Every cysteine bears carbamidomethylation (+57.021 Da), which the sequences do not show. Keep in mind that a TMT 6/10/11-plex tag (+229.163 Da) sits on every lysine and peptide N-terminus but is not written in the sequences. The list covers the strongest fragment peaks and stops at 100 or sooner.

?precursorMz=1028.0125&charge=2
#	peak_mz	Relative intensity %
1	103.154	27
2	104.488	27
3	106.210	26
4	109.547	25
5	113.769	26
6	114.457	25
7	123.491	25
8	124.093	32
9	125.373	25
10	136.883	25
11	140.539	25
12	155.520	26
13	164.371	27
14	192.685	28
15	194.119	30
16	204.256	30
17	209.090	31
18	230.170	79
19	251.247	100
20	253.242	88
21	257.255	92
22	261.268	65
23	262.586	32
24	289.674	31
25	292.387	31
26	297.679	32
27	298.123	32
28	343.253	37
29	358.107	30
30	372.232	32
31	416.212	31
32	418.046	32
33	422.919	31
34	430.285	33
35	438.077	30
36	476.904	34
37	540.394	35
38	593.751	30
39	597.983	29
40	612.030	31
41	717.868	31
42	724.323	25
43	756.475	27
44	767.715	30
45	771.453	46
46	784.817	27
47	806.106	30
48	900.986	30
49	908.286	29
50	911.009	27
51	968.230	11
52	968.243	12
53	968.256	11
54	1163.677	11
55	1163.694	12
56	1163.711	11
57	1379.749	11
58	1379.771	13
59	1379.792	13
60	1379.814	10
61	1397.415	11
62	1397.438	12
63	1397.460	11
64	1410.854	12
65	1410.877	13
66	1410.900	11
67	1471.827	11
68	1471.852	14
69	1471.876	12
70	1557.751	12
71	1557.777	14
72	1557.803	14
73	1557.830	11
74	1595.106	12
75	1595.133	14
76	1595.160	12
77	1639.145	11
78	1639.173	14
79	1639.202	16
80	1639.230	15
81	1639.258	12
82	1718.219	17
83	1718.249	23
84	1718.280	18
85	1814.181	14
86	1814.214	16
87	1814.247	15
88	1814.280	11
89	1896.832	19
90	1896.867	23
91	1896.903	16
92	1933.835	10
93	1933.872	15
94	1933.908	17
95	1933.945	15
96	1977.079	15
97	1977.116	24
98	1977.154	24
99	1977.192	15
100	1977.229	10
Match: LSAAQAWSTWEMTTSR (90%)
Mods: only the fixed ones; Monoisotopic mass: 2054.0094 Da; Mass error: +0.5 ppm; Intensity explained: 9%; Order not fixed by the main ion series: A3-A6, W7-W10, E11-R16
Ions assigned:
230.170,whole tag
771.453,b6
343.253,b1
430.285,b2
724.323,y6

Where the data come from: The sample analysed here came from Mytilus galloprovincialis. The sample: run type: fraction series; material: gills; mixed conditions: control, solvent control (acetone) and TDCPP 10 µg/L at 7 and 28 days; extract: high pH reversed-phase peptide fraction; fraction: fraction 8. Cleaved with trypsin. The experiment used LTQ Orbitrap Elite as its mass spectrometer.